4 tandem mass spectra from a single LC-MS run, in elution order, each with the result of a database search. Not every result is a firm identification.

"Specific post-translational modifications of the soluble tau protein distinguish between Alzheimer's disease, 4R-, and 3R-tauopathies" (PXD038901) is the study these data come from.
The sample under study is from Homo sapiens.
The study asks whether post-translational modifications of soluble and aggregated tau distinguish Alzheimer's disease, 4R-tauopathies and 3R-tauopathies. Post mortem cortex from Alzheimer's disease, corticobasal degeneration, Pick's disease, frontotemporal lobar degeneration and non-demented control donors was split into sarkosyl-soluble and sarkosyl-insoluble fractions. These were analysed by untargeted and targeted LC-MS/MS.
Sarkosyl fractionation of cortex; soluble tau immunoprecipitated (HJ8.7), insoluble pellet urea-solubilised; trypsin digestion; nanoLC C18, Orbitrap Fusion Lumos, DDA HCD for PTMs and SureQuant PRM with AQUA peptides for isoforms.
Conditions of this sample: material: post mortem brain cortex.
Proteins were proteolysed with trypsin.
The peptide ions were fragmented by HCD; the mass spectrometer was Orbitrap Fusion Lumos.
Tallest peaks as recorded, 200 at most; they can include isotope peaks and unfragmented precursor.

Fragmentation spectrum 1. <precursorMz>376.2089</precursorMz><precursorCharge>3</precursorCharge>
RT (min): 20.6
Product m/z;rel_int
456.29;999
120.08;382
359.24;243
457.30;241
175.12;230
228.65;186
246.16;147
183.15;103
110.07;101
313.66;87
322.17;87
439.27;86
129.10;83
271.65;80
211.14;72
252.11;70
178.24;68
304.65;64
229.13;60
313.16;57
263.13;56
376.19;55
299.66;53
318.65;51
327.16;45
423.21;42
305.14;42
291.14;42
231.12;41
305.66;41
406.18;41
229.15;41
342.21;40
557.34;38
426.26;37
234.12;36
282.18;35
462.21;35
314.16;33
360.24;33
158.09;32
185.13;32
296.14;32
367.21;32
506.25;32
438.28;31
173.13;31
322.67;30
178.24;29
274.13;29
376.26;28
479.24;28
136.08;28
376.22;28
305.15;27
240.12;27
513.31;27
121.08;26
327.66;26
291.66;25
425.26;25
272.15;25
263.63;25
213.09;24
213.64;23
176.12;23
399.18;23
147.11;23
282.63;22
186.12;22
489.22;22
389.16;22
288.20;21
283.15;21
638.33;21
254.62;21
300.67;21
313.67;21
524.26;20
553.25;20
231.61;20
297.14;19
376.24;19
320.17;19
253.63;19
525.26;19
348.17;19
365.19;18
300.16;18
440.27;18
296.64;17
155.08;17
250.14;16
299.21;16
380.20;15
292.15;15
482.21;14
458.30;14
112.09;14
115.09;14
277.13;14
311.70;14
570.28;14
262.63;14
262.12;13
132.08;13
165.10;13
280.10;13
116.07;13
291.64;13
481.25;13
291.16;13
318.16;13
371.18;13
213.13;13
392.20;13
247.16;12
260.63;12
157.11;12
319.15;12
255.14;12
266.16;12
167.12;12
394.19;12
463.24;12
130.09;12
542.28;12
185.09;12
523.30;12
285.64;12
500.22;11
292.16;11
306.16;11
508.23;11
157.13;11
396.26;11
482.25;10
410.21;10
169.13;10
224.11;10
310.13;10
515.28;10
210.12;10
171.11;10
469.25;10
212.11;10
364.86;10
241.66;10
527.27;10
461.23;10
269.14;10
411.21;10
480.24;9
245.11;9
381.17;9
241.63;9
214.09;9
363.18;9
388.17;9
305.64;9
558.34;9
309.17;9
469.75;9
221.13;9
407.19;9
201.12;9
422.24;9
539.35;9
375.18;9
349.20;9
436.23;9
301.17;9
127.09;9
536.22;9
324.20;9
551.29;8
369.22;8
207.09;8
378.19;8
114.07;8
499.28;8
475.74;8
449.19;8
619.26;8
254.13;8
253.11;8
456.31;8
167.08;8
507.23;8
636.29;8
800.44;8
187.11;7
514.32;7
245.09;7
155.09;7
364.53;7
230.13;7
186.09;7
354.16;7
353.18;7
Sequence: [+43.0058]-KHNFTPLAR
Confidence in the match: 60%
Other contenders: K[+43.0058]HNFTPLAR (confidence 5%)
Peak identities, assuming the first:
  110.07 H immonium
  112.09 R-NH3 immonium
  120.08 F immonium
  121.08 F immonium iso1
  157.11 y1-H2O
  157.13 int(LA-CO)
  158.09 y1-NH3
  175.12 y1
  176.12 y1 iso1
  183.15 int(PL-CO)
  185.13 int(LA)
  211.14 int(PL)
  212.11 b3++
  224.11 int(HN-CO)
  228.65 y4++
  229.13 y2-NH3
  229.15 y4++ iso1
  230.13 y2-NH3 iso1
  234.12 int(NF-CO)
  246.16 y2
  247.16 y2 iso1
  252.11 int(HN)
  253.11 int(HN) iso1
  262.12 int(NF)
  277.13 b4-NH3++
  282.18 int(PLA)
  285.64 b4++
  291.16 b2-H2O
  309.17 b2
  327.16 b5-H2O++
  327.66 b5-H2O++ iso1
  342.21 y3-NH3
  359.24 y3
  360.24 y3 iso1
  399.18 int(HNF)
  406.18 b3-NH3
  407.19 b3-NH3 iso1
  423.21 b3
  438.28 y4-H2O
  439.27 y4-NH3
  440.27 y4-NH3 iso1
  456.29 y4
  457.30 y4 iso1
  458.30 y4 iso2
  469.25 y8-H2O++
  469.75 y8-H2O++ iso1
  500.22 int(HNFT)
  542.28 a4
  553.25 b4-NH3
  557.34 y5
  558.34 y5 iso1
  570.28 b4
  800.44 y7-H2O

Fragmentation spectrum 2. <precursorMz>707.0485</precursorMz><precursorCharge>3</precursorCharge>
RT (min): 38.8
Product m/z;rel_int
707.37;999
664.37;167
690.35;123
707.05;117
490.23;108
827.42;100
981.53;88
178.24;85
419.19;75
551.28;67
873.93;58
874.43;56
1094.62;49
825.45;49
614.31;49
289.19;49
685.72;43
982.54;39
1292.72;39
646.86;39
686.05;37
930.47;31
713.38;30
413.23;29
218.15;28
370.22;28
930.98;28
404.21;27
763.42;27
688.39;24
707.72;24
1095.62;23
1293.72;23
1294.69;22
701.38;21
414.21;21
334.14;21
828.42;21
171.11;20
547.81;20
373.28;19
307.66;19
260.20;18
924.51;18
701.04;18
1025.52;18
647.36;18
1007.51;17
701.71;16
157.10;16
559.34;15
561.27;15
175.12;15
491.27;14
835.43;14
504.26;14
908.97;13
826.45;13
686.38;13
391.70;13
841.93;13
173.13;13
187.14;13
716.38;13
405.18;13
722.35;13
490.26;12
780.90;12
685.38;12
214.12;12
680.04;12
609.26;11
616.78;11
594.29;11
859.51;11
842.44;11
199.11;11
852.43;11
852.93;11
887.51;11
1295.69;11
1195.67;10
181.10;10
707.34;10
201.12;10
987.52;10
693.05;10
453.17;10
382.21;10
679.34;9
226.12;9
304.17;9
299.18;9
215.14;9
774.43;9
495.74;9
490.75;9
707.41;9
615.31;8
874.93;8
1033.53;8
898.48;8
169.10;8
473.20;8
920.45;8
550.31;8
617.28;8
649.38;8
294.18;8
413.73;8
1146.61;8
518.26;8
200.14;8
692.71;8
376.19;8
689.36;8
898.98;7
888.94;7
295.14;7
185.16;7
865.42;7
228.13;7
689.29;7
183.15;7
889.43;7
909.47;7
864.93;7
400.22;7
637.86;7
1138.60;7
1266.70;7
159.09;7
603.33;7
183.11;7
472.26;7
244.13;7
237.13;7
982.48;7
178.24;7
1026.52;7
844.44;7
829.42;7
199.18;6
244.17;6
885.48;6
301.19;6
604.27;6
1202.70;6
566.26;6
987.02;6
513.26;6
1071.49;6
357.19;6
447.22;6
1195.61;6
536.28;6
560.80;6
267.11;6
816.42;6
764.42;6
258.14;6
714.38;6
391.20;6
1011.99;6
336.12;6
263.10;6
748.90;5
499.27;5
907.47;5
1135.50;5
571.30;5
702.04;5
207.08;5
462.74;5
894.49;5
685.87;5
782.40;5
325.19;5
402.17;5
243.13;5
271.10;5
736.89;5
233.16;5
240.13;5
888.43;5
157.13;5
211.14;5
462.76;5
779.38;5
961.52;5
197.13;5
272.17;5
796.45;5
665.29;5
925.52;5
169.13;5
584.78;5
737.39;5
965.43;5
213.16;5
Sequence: [+43.0058]-VRAPM[+15.9949]VNPTLGVHEADLLK
Confidence in the match: 65%
Other contenders: [+43.0058]-VRAP[+15.9949]MVNPTLGVHEADLLK (confidence 15%)
Peak identities, assuming the first:
  157.10 int(GV)
  169.10 int(AP)
  171.11 int(LG)
  181.10 int(PT-H2O)
  187.14 y3++
  197.13 int(TL-H2O)
  199.11 int(PT)
  214.12 int(VN)
  215.14 int(TL)
  237.13 int(VH)
  260.20 y2
  267.11 int(HE)
  299.18 b2
  307.66 b5++
  357.19 b6++
  370.22 b3
  373.28 y3
  413.23 y7++
  413.73 y7++ iso1
  414.21 b7++
  453.17 int(HEAD)
  462.74 b8++
  462.76 y8++
  491.27 y9++
  504.26 b9-H2O++
  513.26 b9++
  547.81 y10++
  550.31 b5-CH4SO
  559.34 y5
  560.80 b10-H2O++
  614.31 b5
  615.31 b5 iso1
  637.86 y12-H2O++
  646.86 y12++
  647.36 y12++ iso1
  649.38 b6-CH4SO
  685.38 a6
  685.72 precursor-CH4SO+++
  686.05 precursor-CH4SO+++ iso1
  686.38 precursor-CH4SO+++ iso2
  688.39 y6
  701.04 precursor-H2O+++
  701.38 precursor-H2O+++ iso1
  701.71 precursor-H2O+++ iso2
  702.04 precursor-H2O+++ iso3
  707.05 precursor+++
  713.38 b6
  714.38 b6 iso1
  716.38 b13++
  763.42 b7-CH4SO
  764.42 b7-CH4SO iso1
  780.90 b14++
  816.42 b15++
  825.45 y7
  826.45 y7 iso1
  827.42 b7
  828.42 b7 iso1
  829.42 b7 iso2
  864.93 b16-H2O++
  865.42 b16-H2O++ iso1
  873.93 b16++
  874.43 b16++ iso1
  874.93 b16++ iso2
  924.51 y8
  925.52 y8 iso1
  930.47 b17++
  930.98 b17++ iso1
  961.52 b9-CH4SO
  981.53 y9
  982.54 y9 iso1
  987.02 b18++
  987.52 b18++ iso1
  1007.51 b9-H2O
  1025.52 b9
  1026.52 b9 iso1
  1094.62 y10
  1095.62 y10 iso1
  1138.60 b10
  1195.67 y11
  1266.70 a12
  1292.72 y12
  1293.72 y12 iso1
  1294.69 b12
  1295.69 b12 iso1

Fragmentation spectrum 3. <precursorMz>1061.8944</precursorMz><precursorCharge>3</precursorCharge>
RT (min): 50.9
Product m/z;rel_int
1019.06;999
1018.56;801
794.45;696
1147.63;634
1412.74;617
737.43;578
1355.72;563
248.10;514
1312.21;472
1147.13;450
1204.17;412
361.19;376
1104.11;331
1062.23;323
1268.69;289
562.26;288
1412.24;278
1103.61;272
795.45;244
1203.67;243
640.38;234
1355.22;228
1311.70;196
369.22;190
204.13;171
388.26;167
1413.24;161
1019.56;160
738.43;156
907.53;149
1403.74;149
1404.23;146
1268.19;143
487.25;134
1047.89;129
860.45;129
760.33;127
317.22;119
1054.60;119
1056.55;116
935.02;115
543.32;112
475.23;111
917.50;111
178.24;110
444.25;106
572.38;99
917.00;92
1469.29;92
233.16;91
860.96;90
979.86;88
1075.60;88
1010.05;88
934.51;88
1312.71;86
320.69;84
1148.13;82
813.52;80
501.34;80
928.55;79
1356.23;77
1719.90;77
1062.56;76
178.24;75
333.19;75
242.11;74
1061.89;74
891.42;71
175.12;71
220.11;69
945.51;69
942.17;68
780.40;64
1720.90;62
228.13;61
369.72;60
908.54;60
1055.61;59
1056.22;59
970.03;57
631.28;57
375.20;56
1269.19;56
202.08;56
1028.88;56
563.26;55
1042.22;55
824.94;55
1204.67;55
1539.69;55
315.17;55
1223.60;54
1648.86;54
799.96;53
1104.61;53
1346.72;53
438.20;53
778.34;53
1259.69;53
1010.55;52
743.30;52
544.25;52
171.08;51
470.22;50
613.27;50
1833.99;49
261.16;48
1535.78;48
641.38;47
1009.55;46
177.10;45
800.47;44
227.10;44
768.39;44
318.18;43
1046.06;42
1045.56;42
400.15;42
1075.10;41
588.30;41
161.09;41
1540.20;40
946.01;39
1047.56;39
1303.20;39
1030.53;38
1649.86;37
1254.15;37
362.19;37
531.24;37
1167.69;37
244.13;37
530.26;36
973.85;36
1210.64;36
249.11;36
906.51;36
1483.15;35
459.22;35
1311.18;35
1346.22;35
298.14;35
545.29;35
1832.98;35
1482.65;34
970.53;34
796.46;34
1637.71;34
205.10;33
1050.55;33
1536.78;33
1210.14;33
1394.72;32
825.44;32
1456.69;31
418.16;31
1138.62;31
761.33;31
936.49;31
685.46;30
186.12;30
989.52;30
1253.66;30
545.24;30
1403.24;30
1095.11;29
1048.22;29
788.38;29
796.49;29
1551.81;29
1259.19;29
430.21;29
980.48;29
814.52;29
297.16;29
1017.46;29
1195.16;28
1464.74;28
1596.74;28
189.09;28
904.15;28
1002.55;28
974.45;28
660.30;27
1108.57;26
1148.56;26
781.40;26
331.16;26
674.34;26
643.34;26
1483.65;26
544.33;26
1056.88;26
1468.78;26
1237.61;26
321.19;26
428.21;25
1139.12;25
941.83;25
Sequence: [+43.0058]-GFLNSSELSGLPAGPDREGSLKDQLALAIGK
Confidence in the match: 90%
Other contenders: none in contention
Error: +1.3 ppm
Bond coverage: 21 of 30
Protein: Elongation factor Ts, mitochondrial (TSFM, P43897)
Peak identities:
  186.12 y2-H2O
  202.08 int(NS)
  204.13 y2
  220.11 a2
  228.13 int(LN)
  233.16 int(FL-CO)
  244.13 int(KD)
  248.10 b2
  249.11 b2 iso1
  261.16 int(FL)
  297.16 int(LNS-H2O)
  315.17 int(LNS)
  317.22 y3
  333.19 a3
  361.19 b3
  362.19 b3 iso1
  375.20 int(FLN)
  388.26 y4
  418.16 int(NSSE)
  428.21 int(DQLA)
  438.20 int(PAGPD)
  444.25 int(SLKD)
  475.23 b4
  501.34 y5
  544.25 b5-H2O
  545.24 b5-NH3
  562.26 b5
  563.26 b5 iso1
  572.38 y6
  631.28 b6-H2O
  685.46 y7
  760.33 b7-H2O
  761.33 b7-H2O iso1
  778.34 b7
  796.49 y8-NH3
  799.96 y15++
  800.47 y15++ iso1
  813.52 y8
  814.52 y8 iso1
  891.42 b8
  928.55 y9
  934.51 y18++
  935.02 y18++ iso1
  941.83 y28+++
  942.17 y28+++ iso1
  970.03 y19++
  970.53 y19++ iso1
  1009.55 y20-H2O++
  1010.05 y20-NH3++
  1010.55 y20-NH3++ iso1
  1017.46 b10-H2O
  1018.56 y20++
  1019.06 y20++ iso1
  1019.56 y20++ iso2
  1056.22 precursor-NH3+++
  1056.55 precursor-NH3+++ iso1
  1056.88 precursor-NH3+++ iso2
  1061.89 precursor+++
  1075.10 y21++
  1075.60 y21++ iso1
  1095.11 y22-NH3++
  1103.61 y22++
  1104.11 y22++ iso1
  1104.61 y22++ iso2
  1138.62 y23-NH3++
  1139.12 y23-NH3++ iso1
  1147.13 y23++
  1147.63 y23++ iso1
  1148.13 y23++ iso2
  1148.56 b11
  1195.16 y24-NH3++
  1203.67 y24++
  1204.17 y24++ iso1
  1204.67 y24++ iso2
  1259.19 y25-H2O++
  1259.69 y25-NH3++
  1268.19 y25++
  1268.69 y25++ iso1
  1269.19 y25++ iso2
  1303.20 y26-NH3++
  1311.70 y26++
  1312.21 y26++ iso1
  1312.71 y26++ iso2
  1346.22 y27-H2O++
  1346.72 y27-H2O++ iso1
  1355.22 y27++
  1355.72 y27++ iso1
  1356.23 y27++ iso2
  1403.24 y28-H2O++
  1403.74 y28-NH3++
  1404.23 y28-NH3++ iso1
  1412.24 y28++
  1412.74 y28++ iso1
  1413.24 y28++ iso2
  1468.78 y29++

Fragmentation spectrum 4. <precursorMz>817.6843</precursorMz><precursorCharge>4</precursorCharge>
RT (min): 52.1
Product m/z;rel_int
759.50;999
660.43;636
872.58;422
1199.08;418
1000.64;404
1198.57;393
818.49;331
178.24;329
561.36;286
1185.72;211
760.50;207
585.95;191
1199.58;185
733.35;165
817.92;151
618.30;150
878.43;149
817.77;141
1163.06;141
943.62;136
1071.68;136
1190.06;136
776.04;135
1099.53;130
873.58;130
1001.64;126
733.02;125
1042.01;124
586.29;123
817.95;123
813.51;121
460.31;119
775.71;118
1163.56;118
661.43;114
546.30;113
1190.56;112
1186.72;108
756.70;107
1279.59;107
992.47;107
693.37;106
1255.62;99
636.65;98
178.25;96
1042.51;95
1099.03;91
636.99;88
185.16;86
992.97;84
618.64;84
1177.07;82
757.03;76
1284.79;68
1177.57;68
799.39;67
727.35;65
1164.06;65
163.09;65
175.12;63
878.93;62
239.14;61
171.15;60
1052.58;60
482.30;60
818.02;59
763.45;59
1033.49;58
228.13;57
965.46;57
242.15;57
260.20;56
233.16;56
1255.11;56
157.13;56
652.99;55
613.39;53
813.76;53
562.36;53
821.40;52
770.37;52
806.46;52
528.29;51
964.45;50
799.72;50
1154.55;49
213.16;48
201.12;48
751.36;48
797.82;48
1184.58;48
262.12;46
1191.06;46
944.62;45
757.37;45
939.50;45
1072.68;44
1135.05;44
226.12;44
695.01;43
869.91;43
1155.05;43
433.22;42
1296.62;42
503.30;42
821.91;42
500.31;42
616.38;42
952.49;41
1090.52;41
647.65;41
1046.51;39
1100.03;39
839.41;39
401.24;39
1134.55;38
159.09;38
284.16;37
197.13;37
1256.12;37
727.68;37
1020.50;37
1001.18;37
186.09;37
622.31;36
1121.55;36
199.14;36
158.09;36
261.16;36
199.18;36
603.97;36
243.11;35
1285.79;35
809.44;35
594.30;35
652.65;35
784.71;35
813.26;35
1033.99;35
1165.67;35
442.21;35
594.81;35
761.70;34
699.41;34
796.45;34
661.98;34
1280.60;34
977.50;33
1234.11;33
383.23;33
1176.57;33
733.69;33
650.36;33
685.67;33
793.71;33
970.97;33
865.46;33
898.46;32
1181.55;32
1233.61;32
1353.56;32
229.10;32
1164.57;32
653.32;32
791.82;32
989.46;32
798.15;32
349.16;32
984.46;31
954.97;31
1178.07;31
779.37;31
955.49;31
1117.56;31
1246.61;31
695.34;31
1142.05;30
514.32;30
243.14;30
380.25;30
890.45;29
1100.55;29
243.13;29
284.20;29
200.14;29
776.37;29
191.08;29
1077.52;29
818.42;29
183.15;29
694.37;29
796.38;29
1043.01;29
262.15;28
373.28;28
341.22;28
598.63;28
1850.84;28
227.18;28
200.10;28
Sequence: FNK[+43.0058]LFLNEDDKPHNPMVNAGAIVVTSLIK
Confidence in the match: 80%
Other contenders: none in contention
Peak identities:
  158.09 int(NA-CO)
  171.15 int(VV-CO)
  185.16 int(IV-CO)
  186.09 int(NA)
  199.14 int(VV)
  199.18 int(LI-CO)
  200.10 int(AGA)
  200.14 int(LN-CO)
  201.12 int(VT)
  213.16 int(IV)
  227.18 int(LI)
  228.13 int(LN)
  229.10 int(PM)
  233.16 int(LF-CO)
  242.15 int(GAI)
  243.11 int(NAG)
  260.20 y2
  261.16 int(LF)
  262.12 b2
  284.20 int(AIV)
  341.22 int(GAIV)
  349.16 int(PHN)
  373.28 y3
  380.25 y7++
  401.24 int(VTSL)
  433.22 b3
  442.21 int(NPMV)
  460.31 y4
  528.29 b4-H2O
  546.30 b4
  561.36 y5
  562.36 y5 iso1
  585.95 b14+++
  586.29 b14+++ iso1
  618.30 b15+++
  618.64 b15+++ iso1
  660.43 y6
  661.43 y6 iso1
  661.98 b16+++
  693.37 b5
  694.37 b5 iso1
  695.01 b17+++
  695.34 b17+++ iso1
  699.41 y14-H2O++
  733.02 b18+++
  733.35 b18+++ iso1
  733.69 b18+++ iso2
  756.70 b19+++
  757.03 b19+++ iso1
  757.37 b19+++ iso2
  759.50 y7
  760.50 y7 iso1
  775.71 b20+++
  776.04 b20+++ iso1
  776.37 b20+++ iso2
  799.39 b21+++
  799.72 b21+++ iso1
  806.46 b6
  821.40 b13++
  821.91 b13++ iso1
  869.91 b14-NH3++
  872.58 y8
  873.58 y8 iso1
  878.43 b14++
  878.93 b14++ iso1
  943.62 y9
  944.62 y9 iso1
  992.47 b16++
  992.97 b16++ iso1
  1000.64 y10
  1001.64 y10 iso1
  1033.49 b17-NH3++
  1033.99 b17-NH3++ iso1
  1042.01 b17++
  1042.51 b17++ iso1
  1043.01 b17++ iso2
  1052.58 y20++
  1071.68 y11
  1072.68 y11 iso1
  1090.52 b18-NH3++
  1099.03 b18++
  1099.53 b18++ iso1
  1100.03 b18++ iso2
  1134.55 b19++
  1135.05 b19++ iso1
  1154.55 b20-NH3++
  1155.05 b20-NH3++ iso1
  1163.06 b20++
  1163.56 b20++ iso1
  1164.06 b20++ iso2
  1164.57 b20++ iso3
  1185.72 y12
  1186.72 y12 iso1
  1190.06 b21-NH3++
  1190.56 b21-NH3++ iso1
  1191.06 b21-NH3++ iso2
  1198.57 b21++
  1199.08 b21++ iso1
  1199.58 b21++ iso2
  1246.61 b22-NH3++
  1255.11 b22++
  1255.62 b22++ iso1
  1256.12 b22++ iso2
  1279.59 b10
  1280.60 b10 iso1
  1284.79 y13
  1285.79 y13 iso1